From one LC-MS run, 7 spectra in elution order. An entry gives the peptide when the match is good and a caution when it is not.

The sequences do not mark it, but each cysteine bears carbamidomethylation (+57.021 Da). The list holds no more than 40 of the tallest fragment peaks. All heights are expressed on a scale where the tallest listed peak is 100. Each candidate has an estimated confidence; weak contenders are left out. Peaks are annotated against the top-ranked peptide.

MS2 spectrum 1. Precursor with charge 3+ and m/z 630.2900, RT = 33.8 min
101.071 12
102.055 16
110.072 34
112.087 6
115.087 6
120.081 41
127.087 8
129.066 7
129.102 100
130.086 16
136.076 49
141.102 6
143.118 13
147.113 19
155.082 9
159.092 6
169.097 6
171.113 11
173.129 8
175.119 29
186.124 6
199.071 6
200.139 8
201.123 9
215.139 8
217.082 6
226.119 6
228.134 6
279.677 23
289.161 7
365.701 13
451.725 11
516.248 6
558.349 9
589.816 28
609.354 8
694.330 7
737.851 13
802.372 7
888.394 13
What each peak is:
mz,ion
175.119,y1
279.677,y5 2+
102.055,imm(E)
888.394,y17 2+
143.118,a2
365.701,y7 2+
737.851,y14 2+
451.725,y9 2+
171.113,b2
558.349,y5
802.372,y15 2+
694.330,y13 2+
289.161,y3
112.087,imm(R-NH3)
516.248,y10 2+
Proposed peptide: IGDESENLEGDGDLRGGR, 99%
Calculated mass: 1887.8559 Da; Bonds covered: 11 of 17; Taxon: Homo sapiens; Observed mass: 1887.848 Da

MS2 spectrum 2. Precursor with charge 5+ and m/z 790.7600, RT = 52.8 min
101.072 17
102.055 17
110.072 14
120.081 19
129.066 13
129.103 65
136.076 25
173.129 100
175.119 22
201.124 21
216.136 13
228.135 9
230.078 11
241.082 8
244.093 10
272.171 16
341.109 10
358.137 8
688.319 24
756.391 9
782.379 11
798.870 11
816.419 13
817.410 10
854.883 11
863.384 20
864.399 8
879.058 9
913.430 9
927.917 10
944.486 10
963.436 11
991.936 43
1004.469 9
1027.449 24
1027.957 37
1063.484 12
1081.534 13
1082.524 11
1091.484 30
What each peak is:
mz,ion
173.129,a2
991.936,y16 2+
1027.957,y17 2+ M+1
1091.484,y19 2+
1027.449,y17 2+
688.319,y5
175.119,y1
201.124,b2
863.384,y13 2+
101.072,imm(Q)
102.055,imm(E)
272.171,y2
110.072,imm(H)
816.419,y6
216.136,internal-SK
1081.534,y8
129.066,internal-GA
798.870,y12 2+
963.436,y15 2+
854.883,y13-NH3 2+
944.486,y7
244.093,internal-QD
927.917,y14 2+
756.391,b8
228.135,internal-VQ
1004.469,b21-NH3 2+
913.430,b18 2+
Proposed peptide: SLSKEGPGPEDTVQDN(deam)LGAAGAEEEQEEHQKCQQPR, 45%; SLSKEGPGPEDTVQ(deam)DNLGAAGAEEEQEEHQKCQQPR, 40%
These differ only in where the modification sits.
Taxon: Homo sapiens; Observed mass: 3948.764 Da

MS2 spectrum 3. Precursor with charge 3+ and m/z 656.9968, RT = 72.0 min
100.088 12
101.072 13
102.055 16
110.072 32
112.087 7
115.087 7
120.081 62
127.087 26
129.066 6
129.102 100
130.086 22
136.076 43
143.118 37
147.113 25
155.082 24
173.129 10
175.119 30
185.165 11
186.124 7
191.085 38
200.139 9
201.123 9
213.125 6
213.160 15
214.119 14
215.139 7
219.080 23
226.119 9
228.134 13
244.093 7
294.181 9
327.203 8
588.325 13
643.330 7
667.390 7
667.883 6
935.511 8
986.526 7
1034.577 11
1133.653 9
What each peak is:
mz,ion
129.102,y1-H2O
120.081,imm(F)
191.085,a2
147.113,y1
155.082,b2-CH4SO
219.080,b2
130.086,y1-NH3
102.055,imm(E)
1034.577,y9
294.181,y2
1133.653,y10
935.511,y8
667.390,y12 2+
112.087,imm(R-NH3)
Proposed peptide: M(ox)ASSNESLVVNRVTGNFK, 90%
Calculated mass: 1967.9735 Da; Bonds covered: 7 of 17; Taxon: Homo sapiens; Observed mass: 1967.969 Da

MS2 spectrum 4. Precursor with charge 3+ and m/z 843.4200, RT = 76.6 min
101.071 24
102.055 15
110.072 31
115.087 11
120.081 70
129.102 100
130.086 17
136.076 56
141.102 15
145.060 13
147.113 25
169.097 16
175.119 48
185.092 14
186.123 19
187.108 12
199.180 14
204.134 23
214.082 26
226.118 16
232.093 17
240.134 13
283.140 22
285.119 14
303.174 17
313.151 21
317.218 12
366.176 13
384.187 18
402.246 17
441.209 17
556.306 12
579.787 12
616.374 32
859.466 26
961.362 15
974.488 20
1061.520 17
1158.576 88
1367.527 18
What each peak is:
mz,ion
1158.576,y10
175.119,y1
616.374,y5
214.082,b3-H2O
859.466,y7
101.071,imm(Q)
283.140,internal-PAN
313.151,b4-H2O
974.488,y8
384.187,b5-H2O
303.174,y2
232.093,b3
441.209,internal-PANSA
1061.520,y9
402.246,y3
145.060,b2
240.134,internal-APA
579.787,y10 2+
Proposed peptide: SGSVAPANSALGQTQPSDQDTLVQR via the M+1 peak, 90%
Calculated mass: 2526.2310 Da; Bonds covered: 10 of 24; Taxon: Homo sapiens; Observed mass: 2527.238 Da (M+1 peak)

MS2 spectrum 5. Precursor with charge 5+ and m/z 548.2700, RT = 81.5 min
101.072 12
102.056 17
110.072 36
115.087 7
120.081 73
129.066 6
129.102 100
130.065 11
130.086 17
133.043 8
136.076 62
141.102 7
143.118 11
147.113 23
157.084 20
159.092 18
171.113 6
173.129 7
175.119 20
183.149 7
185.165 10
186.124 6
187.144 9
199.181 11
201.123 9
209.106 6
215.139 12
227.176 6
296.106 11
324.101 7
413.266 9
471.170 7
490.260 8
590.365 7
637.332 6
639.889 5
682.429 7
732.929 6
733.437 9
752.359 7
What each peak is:
mz,ion
120.081,imm(F)
136.076,imm(Y)
110.072,imm(H)
175.119,y1
159.092,imm(W)
102.056,imm(E)
101.072,imm(Q)
296.106,a2
733.437,y11 2+ M+1
133.043,a1
471.170,b3
324.101,b2
590.365,y9 2+
732.929,y11 2+
639.889,y10 2+
Proposed peptide: CYFEQENDWWVCKHIKKPIR via the M+1 peak, 90%
Calculated mass: 2735.3101 Da; Bonds covered: 6 of 19; Taxon: Homo sapiens; Observed mass: 2736.314 Da (M+1 peak)

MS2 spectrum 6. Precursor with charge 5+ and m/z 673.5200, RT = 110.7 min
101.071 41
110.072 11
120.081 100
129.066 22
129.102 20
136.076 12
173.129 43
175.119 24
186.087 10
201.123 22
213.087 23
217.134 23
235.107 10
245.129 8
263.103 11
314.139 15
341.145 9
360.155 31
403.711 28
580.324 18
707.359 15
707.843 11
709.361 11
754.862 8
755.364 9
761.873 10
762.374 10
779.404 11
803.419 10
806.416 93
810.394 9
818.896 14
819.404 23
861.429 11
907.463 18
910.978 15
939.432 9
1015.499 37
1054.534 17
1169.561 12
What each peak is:
mz,ion
120.081,imm(F)
806.416,y6
101.071,a2
360.155,internal-PFD
403.711,y6 2+
175.119,y1
819.404,b16 2+ M+1
217.134,internal-PF-CO
213.087,internal-PD
129.066,b2
580.324,y4
907.463,y7
1054.534,y8
818.896,b16 2+
1169.561,y9
136.076,imm(Y)
263.103,internal-FD
110.072,imm(H)
709.361,y5
762.374,b15 2+ M+1
761.873,b15 2+
186.087,b3
235.107,internal-FD-CO
341.145,internal-PEN
245.129,internal-PF
Proposed peptide: GAGGALFVHRDTPENNPDTPFDFTPENYKR via the M+1 peak, 70%; GAGGALFVHRDTPENN(deam)PDTPFDFTPENYKR, 15%; GAGGALFVHRDTPEN(deam)NPDTPFDFTPENYKR, 5%
Taxon: Homo sapiens; Observed mass: 3362.564 Da (M+1 peak)

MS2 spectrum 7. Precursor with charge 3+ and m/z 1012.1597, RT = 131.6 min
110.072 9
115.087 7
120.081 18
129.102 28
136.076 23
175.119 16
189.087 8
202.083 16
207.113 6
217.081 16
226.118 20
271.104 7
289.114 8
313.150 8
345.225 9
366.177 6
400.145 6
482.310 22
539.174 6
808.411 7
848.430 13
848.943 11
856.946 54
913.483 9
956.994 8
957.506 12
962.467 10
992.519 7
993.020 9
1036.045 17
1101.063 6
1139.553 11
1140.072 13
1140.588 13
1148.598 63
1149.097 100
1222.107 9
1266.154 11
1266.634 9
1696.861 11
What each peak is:
mz,ion
1149.097,y21 2+ M+1
1148.598,y21 2+
856.946,y15 2+
136.076,imm(Y)
482.310,y4
226.118,internal-PQ
120.081,imm(F)
1036.045,y19 2+
217.081,b2
202.083,internal-SN
175.119,y1
848.430,y15-NH3 2+
1140.072,y21-NH3 2+
993.020,y18 2+ M+1
913.483,y16 2+
1222.107,y22 2+
956.994,y17 2+
313.150,internal-PQS
189.087,a2
289.114,internal-SNS
808.411,y14 2+
992.519,y18 2+
271.104,internal-SNS-H2O
400.145,b4-H2O
Proposed peptide: SESNSSFPQSASLPPYFSQGPSNRPPIR, 90%
Calculated mass: 3033.4581 Da; Bonds covered: 11 of 27; Taxon: Homo sapiens; Observed mass: 3033.457 Da

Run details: Taxonomy: Homo sapiens. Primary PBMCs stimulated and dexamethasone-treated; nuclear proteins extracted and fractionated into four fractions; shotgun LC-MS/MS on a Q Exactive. Sample conditions: material: peripheral blood mononuclear cells; treatment: inflammatory stimulation plus dexamethasone; extract: nuclear proteins; method: Q Exactive LC-MS/MS. Ion dissociation was performed by HCD.